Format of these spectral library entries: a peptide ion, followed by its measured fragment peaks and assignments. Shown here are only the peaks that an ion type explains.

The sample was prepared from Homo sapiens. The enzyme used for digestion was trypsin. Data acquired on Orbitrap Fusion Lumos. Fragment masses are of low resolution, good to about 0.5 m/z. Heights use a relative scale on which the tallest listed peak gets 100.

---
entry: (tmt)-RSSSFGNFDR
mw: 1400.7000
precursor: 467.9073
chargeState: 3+
moz: [158.14,175.14,237.34,324.25,397.79,462.33,483.45,551.29,556.95,605.57,608.58,614.49,630.36,755.42]
abundance: [3,19,2,3,5,18,11,4,7,4,15,100,7,3]
label: ["y1-NH3","y1","b2++","b4++","b5++","p-H2O+++","b7++","y4","b8++","b9-H2O++","y5","b9++","b4-NH3","y6"]
Probability: 99%